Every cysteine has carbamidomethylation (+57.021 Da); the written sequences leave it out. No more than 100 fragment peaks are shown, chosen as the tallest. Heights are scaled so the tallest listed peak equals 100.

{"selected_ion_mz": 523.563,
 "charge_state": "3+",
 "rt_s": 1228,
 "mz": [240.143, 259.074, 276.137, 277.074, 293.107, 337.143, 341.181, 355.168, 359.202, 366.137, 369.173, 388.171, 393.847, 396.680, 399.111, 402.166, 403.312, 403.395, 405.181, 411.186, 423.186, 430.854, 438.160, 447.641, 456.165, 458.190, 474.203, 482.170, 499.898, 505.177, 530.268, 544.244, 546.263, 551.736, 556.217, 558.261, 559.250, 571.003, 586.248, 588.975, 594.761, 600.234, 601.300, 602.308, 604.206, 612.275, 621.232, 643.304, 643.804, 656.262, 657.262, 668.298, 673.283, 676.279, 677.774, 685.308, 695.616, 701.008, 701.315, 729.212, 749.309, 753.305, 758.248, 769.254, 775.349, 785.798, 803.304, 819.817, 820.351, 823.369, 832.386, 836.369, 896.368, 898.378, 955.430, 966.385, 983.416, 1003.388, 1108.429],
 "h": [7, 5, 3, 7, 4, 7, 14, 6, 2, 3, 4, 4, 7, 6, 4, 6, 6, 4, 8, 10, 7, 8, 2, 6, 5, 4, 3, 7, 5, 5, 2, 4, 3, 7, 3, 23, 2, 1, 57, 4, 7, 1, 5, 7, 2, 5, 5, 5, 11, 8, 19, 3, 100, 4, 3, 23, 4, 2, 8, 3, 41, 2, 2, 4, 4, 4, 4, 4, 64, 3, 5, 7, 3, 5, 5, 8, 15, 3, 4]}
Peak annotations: y3 +EM[+15.9949]K 423.186 | y4 +Y 586.248 | y5 +Y 749.309 | y6 +F 896.368 | y10^2 656.262 | b5 558.261 | b6 +D 673.283 | b6^2 337.143 | b7 +F 820.351 | b8 +Y 983.416 | y2-H2O 276.137 | y3-H2O 405.181 | y5-CH4SO 685.308 | y8-NH3 1108.429 | b2-H2O 240.143 | b7-NH3^2 402.166 | b8-NH3 966.385 | a3 359.202
Best candidate: TREGNDFYYEM[+15.9949]K
Confidence in the match: 99%
Mods: oxidation on M11
Chemical formula: C68H97N17O24S
Calculated monoisotopic mass: 1567.6613 Da
Bonds covered: 6 of 11
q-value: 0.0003
Stretches of unproven order: T1-R2, E3-N5, E10-K12

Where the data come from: Proteins were proteolysed with trypsin. Note that the instrument was timsTOF Pro.